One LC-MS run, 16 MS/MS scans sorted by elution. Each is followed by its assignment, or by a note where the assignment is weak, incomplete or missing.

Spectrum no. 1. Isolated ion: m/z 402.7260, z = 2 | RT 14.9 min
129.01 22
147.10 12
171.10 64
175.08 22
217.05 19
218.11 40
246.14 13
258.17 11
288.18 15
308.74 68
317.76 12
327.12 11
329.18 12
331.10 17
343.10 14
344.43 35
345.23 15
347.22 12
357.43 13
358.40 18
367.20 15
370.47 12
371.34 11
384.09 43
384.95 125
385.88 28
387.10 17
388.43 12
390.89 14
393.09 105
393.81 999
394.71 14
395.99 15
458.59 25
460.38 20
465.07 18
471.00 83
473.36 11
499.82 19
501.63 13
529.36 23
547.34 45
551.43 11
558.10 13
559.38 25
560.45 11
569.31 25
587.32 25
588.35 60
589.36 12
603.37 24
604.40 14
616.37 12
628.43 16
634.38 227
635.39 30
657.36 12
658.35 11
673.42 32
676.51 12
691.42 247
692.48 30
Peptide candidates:
1. IGSSLEAK [98%]
Precursor mass error: -1.8 ppm
Residues the ladder does not order: L5-E6, A7-K8
Annotated peaks:
b2	171.10
y2	218.11
parent-H2O++	393.81
y4	460.38
y5-H2O	529.36
y5	547.34
a6	559.38
b6-H2O	569.31
b6	587.32
y6	634.38
y6 13C	635.39
y7-H2O	673.42
y7	691.42
y7 13C	692.48

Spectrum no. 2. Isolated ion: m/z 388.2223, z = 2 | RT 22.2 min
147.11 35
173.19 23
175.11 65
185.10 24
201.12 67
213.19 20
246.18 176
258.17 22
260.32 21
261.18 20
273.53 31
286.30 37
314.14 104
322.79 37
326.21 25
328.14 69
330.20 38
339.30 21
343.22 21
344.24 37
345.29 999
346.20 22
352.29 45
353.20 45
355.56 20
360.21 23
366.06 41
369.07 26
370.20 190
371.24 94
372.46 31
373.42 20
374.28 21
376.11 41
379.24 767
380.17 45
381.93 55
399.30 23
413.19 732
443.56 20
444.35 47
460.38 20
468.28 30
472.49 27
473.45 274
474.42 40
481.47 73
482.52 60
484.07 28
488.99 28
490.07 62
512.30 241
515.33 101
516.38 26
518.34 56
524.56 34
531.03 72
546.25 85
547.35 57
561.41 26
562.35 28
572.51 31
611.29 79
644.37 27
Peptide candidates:
1. EMAVVVK [80%]
Annotated peaks:
y1	147.11
y2	246.18
b3-H2O	314.14
y3	345.29
parent-H2O++	379.24
b4-H2O	413.19
y4	444.35
b5-H2O	512.30
y5	515.33
y5 13C	516.38
b6-H2O	611.29

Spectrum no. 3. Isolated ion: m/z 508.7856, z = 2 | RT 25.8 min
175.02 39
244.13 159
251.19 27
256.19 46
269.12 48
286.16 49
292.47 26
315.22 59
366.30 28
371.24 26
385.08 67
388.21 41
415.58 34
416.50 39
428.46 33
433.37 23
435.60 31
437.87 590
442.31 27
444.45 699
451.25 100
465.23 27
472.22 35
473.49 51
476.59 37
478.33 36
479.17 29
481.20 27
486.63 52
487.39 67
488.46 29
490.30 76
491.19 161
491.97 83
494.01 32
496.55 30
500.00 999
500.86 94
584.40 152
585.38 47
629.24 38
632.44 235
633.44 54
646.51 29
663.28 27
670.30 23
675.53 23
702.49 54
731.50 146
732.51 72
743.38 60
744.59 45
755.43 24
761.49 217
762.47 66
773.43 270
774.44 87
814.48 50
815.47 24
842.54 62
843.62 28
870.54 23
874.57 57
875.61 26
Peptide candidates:
1. ERFPVNVR [90%]
Precursor mass error: +0.3 ppm
Residues the ladder does not order: none
Annotated peaks:
y4++	244.13
y2-H2O	256.19
b2-NH3	269.12
b2	286.16
y3-NH3	371.24
y3	388.21
b3	433.37
y7++	444.45
y4	487.39
y4 13C	488.46
parent-H2O++	500.00
y5	584.40
y5 13C	585.38
y6	731.50
y6 13C	732.51
b6	743.38
a7	814.48
b7	842.54
b7 13C	843.62
y7-NH3	870.54

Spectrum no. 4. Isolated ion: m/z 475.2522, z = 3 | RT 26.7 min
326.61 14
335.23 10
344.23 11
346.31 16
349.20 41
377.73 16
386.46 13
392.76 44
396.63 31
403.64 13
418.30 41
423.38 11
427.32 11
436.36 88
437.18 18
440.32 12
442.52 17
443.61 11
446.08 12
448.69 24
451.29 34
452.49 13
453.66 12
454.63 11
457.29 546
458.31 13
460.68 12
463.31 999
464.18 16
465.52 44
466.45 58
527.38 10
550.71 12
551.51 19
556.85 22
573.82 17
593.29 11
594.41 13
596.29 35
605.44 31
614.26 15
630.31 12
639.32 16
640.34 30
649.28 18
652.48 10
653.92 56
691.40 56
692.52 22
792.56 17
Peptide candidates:
1. VPTTAGSTGTYQIK [90%]
Precursor mass error: -0.5 ppm
Residues the ladder does not order: V1-K14
Annotated peaks:
b8-H2O++	349.20
b7-H2O	596.29
y12-H2O++	605.44
y13-H2O++	653.92
y6-H2O	691.40
y6-H2O 13C	692.52

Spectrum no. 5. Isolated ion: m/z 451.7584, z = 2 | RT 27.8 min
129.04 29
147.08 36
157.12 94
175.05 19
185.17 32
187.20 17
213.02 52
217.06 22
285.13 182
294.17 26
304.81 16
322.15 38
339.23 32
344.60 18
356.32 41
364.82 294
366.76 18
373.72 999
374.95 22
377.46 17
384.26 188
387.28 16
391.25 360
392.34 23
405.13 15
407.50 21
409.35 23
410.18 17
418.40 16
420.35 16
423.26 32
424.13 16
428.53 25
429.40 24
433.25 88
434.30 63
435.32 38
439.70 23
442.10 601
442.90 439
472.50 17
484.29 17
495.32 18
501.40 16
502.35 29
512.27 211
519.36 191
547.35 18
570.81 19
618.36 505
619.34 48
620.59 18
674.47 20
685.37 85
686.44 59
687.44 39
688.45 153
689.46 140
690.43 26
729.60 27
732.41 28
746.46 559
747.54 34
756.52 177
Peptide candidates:
1. GVQVQPFK [98%]
Precursor mass error: +0.1 ppm
Residues the ladder does not order: none
Annotated peaks:
y1	147.08
b2	157.12
b3	285.13
y2	294.17
y6++	373.72
b4	384.26
y3	391.25
y3 13C	392.34
y7++	423.26
y4-NH3	502.35
b5	512.27
y4	519.36
y5	618.36
y5 13C	619.34
y6	746.46
y6 13C	747.54
b7	756.52

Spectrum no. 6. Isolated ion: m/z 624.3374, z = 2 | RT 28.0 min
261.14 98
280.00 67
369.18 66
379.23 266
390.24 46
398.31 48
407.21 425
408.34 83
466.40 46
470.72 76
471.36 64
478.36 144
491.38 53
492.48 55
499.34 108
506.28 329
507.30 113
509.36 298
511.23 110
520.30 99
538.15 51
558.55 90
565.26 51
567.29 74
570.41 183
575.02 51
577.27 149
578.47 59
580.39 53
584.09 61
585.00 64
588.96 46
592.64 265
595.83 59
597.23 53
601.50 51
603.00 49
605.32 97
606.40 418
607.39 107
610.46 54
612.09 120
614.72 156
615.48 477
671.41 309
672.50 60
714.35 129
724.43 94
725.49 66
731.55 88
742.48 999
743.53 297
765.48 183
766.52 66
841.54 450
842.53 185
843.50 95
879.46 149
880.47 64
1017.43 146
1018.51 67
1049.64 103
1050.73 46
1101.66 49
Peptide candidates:
1. (pyro)-QPVVVATATHNK [98%]
Precursor mass error: -5.4 ppm
Residues the ladder does not order: Q1-P2
Annotated peaks:
y2	261.14
a4	379.23
b4-NH3	390.24
y3	398.31
b4	407.21
b4 13C	408.34
a5	478.36
y4	499.34
b5	506.28
b5 13C	507.30
y10++	520.30
y5	570.41
b6	577.27
parent-H2O++	615.48
y6	671.41
y6 13C	672.50
y7-H2O	724.43
b8-H2O	731.55
y7	742.48
y7 13C	743.53
y8	841.54
y8 13C	842.53
b11	1101.66

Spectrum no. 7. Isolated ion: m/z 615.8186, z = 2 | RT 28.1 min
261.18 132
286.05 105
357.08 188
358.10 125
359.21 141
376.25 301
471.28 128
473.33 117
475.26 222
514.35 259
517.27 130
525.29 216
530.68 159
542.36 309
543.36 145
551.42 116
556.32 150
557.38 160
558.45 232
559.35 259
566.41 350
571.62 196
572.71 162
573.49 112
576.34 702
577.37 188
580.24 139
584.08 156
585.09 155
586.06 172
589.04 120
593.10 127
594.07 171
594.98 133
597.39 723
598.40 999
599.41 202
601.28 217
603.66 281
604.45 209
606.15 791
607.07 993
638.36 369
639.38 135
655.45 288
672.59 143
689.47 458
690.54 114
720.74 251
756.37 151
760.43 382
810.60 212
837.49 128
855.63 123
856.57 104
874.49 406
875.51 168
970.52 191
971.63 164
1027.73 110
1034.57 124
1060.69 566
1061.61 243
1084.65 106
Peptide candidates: not identified

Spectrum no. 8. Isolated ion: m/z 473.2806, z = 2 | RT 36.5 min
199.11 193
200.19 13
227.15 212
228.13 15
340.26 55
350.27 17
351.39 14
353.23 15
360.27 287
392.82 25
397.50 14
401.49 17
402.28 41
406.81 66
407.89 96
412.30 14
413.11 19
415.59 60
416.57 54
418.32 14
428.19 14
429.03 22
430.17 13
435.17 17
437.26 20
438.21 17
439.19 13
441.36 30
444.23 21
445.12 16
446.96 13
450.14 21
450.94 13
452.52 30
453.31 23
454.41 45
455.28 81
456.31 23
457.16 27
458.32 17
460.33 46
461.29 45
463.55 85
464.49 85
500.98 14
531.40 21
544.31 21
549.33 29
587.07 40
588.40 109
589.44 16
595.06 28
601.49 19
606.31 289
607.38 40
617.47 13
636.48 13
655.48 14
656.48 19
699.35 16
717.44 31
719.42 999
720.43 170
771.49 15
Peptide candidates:
1. LILGM(ox)GGIR [99%]
Precursor mass error: -1.1 ppm
Residues the ladder does not order: G6-R9
Annotated peaks:
a2	199.11
b2	227.15
b3	340.26
y7++	360.27
y4	402.28
parent-H2O++	464.49
b5	544.31
y5	549.33
y6	606.31
y6 13C	607.38
y7	719.42
y7 13C	720.43

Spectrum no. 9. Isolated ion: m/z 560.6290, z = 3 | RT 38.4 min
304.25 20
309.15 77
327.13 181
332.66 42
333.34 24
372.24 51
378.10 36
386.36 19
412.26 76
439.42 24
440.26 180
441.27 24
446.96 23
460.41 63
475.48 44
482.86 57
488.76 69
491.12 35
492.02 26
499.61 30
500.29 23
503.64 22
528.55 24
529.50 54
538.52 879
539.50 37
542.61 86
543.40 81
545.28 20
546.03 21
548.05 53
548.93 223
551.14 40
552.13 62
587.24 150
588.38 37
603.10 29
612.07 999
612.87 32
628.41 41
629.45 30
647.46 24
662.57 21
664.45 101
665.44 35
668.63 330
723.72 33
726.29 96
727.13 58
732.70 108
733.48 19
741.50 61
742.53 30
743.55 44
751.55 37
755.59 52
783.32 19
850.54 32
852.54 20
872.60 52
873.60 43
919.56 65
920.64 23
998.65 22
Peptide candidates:
1. ESQLFRPASPYAVSK [98%]
Precursor mass error: -1.6 ppm
Residues the ladder does not order: E1-S2, P7-S9, P10-K15
Annotated peaks:
b3-H2O	327.13
b4-H2O or y12-H2O+++	440.26
y9++	460.41
y10++	538.52
b5-H2O	587.24
b5-H2O 13C	588.38
y11++	612.07
y6	664.45
y6 13C	665.44
y12++	668.63
y13++	732.70
y9	919.56
y9 13C	920.64

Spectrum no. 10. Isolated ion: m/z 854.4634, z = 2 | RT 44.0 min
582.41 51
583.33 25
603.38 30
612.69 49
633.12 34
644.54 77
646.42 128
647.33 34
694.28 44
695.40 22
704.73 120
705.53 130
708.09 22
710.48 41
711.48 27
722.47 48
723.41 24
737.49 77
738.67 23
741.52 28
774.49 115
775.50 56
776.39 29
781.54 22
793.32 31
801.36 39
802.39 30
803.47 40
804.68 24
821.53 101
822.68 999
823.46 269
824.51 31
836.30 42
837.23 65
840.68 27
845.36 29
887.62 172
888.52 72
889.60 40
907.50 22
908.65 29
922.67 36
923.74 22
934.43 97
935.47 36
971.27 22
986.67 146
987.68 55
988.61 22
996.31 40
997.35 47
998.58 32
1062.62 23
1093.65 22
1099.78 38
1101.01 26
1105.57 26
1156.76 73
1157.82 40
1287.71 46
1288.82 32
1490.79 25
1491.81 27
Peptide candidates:
1. YAGEMGLVIKPM(ox)AIAK [99%]
Precursor mass error: +1.4 ppm
Residues the ladder does not order: Y1-E4, P11-I14, A15-K16
Annotated peaks:
y6	646.42
y6 13C	647.33
a7	694.28
b7	722.47
b7 13C	723.41
y7	774.49
y7 13C	775.50
b8-H2O	803.47
b8	821.53
y8	887.62
y8 13C	888.52
b9	934.43
b9 13C	935.47
y9	986.67
y9 13C	987.68
b10	1062.62
y10	1099.78
y11	1156.76
y11 13C	1157.82
y12	1287.71
b14	1490.79
b14 13C	1491.81

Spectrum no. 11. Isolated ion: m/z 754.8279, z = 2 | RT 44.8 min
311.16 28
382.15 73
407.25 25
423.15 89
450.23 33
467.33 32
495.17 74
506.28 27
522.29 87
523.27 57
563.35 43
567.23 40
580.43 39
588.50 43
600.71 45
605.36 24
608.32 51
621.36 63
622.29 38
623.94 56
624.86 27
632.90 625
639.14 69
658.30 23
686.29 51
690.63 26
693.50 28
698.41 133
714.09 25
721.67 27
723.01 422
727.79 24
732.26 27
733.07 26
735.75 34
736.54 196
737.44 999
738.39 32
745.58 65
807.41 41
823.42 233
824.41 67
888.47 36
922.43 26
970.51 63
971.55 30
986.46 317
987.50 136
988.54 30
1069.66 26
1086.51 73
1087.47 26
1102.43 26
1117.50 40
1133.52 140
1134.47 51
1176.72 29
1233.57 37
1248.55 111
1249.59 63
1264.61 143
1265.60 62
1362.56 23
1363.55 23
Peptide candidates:
1. LMMM(ox)YSDVVM(ox)EK [95%]
Precursor mass error: -1.2 ppm
Residues the ladder does not order: none
Annotated peaks:
y3	423.15
a4	495.17
y4	522.29
b4	523.27
y5	621.36
y10++	632.90
a5	658.30
b5	686.29
y11++	698.41
y6	736.54
y7	823.42
y7 13C	824.41
b7	888.47
y8	986.46
b9	1086.51
b9 13C	1087.47
y9	1133.52
y9 13C	1134.47
b10	1233.57
y10	1264.61
y10 13C	1265.60
b11	1362.56
b11 13C	1363.55

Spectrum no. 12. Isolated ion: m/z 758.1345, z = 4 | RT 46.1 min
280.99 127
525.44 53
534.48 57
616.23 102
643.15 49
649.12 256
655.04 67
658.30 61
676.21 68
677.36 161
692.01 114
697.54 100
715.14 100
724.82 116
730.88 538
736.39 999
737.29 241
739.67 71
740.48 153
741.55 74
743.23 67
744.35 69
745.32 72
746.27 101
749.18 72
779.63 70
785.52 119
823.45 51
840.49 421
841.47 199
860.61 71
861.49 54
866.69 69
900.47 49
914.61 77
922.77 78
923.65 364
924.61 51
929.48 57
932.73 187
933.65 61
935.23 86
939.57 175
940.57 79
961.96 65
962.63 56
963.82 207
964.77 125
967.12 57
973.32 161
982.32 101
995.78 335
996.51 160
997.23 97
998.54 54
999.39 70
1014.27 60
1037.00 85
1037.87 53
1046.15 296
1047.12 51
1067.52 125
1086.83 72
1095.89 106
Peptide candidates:
1. IIYNTAPNKLGYGANTATVQVYDETGQK [90%]
Precursor mass error: -1.7 ppm
Residues the ladder does not order: Y3-N8, K9-T18, D23-K28
Annotated peaks:
y9++	534.48
y6	677.36
y20+++	715.14
y7-NH3	823.45
y7	840.49
b18++	932.73
y26+++	935.23
y8	939.57
y8 13C	940.57
b19++	982.32
b20++	1046.15
y9	1067.52
b21++	1095.89

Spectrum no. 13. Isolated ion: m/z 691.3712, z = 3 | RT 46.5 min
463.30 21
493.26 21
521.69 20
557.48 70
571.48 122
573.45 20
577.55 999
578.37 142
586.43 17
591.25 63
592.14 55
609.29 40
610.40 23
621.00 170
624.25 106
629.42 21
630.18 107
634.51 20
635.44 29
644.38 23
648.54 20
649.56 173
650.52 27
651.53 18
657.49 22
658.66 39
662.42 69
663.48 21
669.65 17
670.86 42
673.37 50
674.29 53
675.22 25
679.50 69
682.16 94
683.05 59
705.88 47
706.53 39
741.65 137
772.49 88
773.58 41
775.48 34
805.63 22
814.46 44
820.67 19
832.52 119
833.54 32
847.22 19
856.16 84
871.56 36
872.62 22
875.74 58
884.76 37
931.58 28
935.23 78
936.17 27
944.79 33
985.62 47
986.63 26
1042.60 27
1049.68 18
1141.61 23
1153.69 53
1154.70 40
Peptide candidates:
1. AIPLAM(ox)EGKDVVGIAQTGTGK [99%]
Precursor mass error: -3.2 ppm
Residues the ladder does not order: A1-I2, P3-D10, G18-K21
Annotated peaks:
y5	463.30
b11++	571.48
y6	591.25
b12++	621.00
y19-H2O+++	624.25
y19+++	630.18
y7-H2O	644.38
b13++	649.56
y7	662.42
y7 13C	663.48
b15++	741.65
y8	775.48
b16++	805.63
y9-H2O	814.46
y9	832.52
y9 13C	833.54
b17++	856.16
y10	931.58
y19++	944.79
b10	1042.60
b11	1141.61

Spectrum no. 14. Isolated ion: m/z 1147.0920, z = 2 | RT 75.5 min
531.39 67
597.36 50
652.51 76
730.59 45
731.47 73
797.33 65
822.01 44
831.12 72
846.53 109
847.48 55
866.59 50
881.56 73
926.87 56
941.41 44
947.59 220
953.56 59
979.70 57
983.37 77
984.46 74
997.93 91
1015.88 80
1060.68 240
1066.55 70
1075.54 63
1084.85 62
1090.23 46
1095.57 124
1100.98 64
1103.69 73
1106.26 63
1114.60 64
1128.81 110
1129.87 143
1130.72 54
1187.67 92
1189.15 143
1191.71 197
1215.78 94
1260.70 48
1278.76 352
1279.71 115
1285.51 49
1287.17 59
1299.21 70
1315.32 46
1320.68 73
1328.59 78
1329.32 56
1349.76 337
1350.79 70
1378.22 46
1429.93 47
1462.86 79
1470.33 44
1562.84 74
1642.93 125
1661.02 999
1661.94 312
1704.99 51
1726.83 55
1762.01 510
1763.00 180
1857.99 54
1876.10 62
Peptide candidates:
1. LTMSVTPTLASMLTDSLLQDR [99%]
Precursor mass error: -0.5 ppm
Residues the ladder does not order: L1-V5, S16-L17, Q19-R21
Annotated peaks:
y4	531.39
b7	730.59
y6	731.47
y15++	831.12
y7	846.53
y7 13C	847.48
y16++	881.56
y8	947.59
y9	1060.68
y10	1191.71
b12-H2O	1215.78
y11-H2O	1260.70
y11	1278.76
y11 13C	1279.71
y12	1349.76
y12 13C	1350.79
b14-H2O	1429.93
y13	1462.86
b15	1562.84
y15-H2O	1642.93
y15	1661.02
y15 13C	1661.94
y16	1762.01
b17	1763.00
b18-H2O	1857.99
b18	1876.10

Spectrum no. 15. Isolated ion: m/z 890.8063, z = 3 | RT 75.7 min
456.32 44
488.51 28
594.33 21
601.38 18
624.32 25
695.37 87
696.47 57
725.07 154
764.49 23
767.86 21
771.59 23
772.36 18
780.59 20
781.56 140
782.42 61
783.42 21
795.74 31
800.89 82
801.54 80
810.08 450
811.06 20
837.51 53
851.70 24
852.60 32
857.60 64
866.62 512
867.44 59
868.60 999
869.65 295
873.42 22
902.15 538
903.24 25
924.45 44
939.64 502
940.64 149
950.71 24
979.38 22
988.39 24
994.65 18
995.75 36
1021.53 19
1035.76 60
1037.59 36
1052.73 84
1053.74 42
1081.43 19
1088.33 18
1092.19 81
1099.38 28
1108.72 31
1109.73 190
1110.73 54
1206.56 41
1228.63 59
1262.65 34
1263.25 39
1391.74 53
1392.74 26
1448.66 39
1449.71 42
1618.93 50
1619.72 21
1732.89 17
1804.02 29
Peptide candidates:
1. TPQEPAASPDSFYGLGIAPGILDILK [99%]
Precursor mass error: +0.7 ppm
Residues the ladder does not order: T1-E4, P5-A6, S8-S11, G20-I21, D23-L25
Annotated peaks:
b4	456.32
y4	488.51
y5	601.38
b6	624.32
b7	695.37
b14++	725.07
b8-H2O	764.49
y7	771.59
b15++	781.56
y15++	795.74
b16-H2O++	800.89
b16++	810.08
b17-H2O++	857.60
b17++	866.62
y8	868.60
y8 13C	869.65
b18++	902.15
y9	939.64
y9 13C	940.64
b19++	950.71
y10	1052.73
y10 13C	1053.74
b11	1081.43
b22++	1092.19
y11	1109.73
y11 13C	1110.73
b12	1228.63
b25++	1262.65
b13	1391.74
b13 13C	1392.74
b14	1448.66
b14 13C	1449.71
b16	1618.93

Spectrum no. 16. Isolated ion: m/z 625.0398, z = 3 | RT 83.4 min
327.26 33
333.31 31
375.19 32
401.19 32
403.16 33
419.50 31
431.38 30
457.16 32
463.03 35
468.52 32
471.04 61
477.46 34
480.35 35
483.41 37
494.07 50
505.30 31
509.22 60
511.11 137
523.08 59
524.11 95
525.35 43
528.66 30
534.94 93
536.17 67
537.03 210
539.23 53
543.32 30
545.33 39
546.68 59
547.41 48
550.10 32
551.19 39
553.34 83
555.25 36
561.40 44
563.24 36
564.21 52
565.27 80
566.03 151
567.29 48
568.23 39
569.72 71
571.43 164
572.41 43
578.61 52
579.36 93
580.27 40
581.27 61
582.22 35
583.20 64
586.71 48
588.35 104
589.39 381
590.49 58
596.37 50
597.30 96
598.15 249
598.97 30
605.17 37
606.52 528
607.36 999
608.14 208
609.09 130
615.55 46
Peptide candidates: no confident match

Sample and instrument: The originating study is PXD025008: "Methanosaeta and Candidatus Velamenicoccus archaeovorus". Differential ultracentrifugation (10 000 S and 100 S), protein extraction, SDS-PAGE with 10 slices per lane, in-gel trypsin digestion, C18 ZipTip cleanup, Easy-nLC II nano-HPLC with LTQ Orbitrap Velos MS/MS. The sample: run type: fraction series; organism: Methanosaeta and Candidatus Velamenicoccus archaeovorus (enrichment culture); material: cells; medium: methanogenic medium with limonene as carbon source; extract: 10 000 S pellet (10kS cells); fraction: gel slice 01. Digestion was done with trypsin. For these measurements the instrument was LTQ Orbitrap Velos and fragmentation was done by CID. MS2 resolution: low (0.5 m/z tolerance).